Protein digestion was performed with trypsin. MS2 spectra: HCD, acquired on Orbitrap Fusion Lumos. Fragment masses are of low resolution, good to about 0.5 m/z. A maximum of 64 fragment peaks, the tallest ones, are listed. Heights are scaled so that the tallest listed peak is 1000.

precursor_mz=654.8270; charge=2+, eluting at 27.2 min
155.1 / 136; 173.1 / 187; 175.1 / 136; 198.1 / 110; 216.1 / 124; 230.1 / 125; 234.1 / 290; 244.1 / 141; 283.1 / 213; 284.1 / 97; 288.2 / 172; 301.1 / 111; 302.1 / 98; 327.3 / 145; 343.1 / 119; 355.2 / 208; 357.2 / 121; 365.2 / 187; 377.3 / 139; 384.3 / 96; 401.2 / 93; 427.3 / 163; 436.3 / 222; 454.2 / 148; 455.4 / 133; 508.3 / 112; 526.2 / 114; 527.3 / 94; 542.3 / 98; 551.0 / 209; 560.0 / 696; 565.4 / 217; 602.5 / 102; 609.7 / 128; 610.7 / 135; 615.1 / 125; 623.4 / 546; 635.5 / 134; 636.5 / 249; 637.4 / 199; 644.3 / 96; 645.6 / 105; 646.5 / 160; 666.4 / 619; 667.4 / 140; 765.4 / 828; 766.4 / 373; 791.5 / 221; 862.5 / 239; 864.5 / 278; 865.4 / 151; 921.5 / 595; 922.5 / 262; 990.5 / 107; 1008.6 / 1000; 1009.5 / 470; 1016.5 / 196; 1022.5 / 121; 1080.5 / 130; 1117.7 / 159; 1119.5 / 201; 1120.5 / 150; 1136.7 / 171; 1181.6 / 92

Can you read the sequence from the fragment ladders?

In neutral form, the 2+ precursor at m/z 654.8270 has a mass of 1307.639 Da.

y ladder as read from the C-terminus, with water plus a proton (19.018) as the base:
y2 234.1: +215.1 = a gap that fits K/Q + S, or N + T (order open)
y3 365.2: +131.1 = M
y4 436.3: +71.1 = A
y5 565.4: +129.1 = E
y6 666.4: +101.0 = T
y7 765.4: +99.0 = V
y8 864.5: +99.1 = V
y9 921.5: +57.0 = G
y10 1008.6: +87.1 = S
y11 1136.7: +128.1 = K/Q
Mass difference, last y ion to MH+: 171.9 = a gap that fits A + T, or D + G (order open)

b series | from N-terminus | start H+ (1.007):
b2 173.1: +172.1 = a gap that fits A + T, or D + G (order open)
b3 301.1: +128.0 = K/Q

Combined: [gap 172.1](K/Q)SGVVTEAM[gap 215.1]. These steps give only the mass of each gap.

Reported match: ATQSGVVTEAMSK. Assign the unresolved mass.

172.1 = AT (calculated 172.085)
215.1 = SK (calculated 215.127)
Calculated mass 1307.639 Da; observed 1307.639 Da.

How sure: 0.99
Peak assignments:
| m/z | ion |
|---|---|
| 1008.6 | y10 |
| 765.4 | y7 |
| 560.0 | y11-H2O++ |
| 666.4 | y6 |
| 921.5 | y9 |
| 1009.5 | y10 isotope |
| 766.4 | y7 isotope |
| 234.1 | y2 |
| 864.5 | y8 |
| 922.5 | y9 isotope |
| 436.3 | y4 |
| 565.4 | y5 |
| 283.1 | b3-H2O |
| 173.1 | b2 |
| 365.2 | y3 |
| 1136.7 | y11 |
| 427.3 | b5-H2O |
| 865.4 | y8 isotope |
| 667.4 | y6 isotope |
| 155.1 | b2-H2O |
| 216.1 | y2-H2O |
| 526.2 | b6-H2O |
| 301.1 | b3 |
| 990.5 | y10-H2O |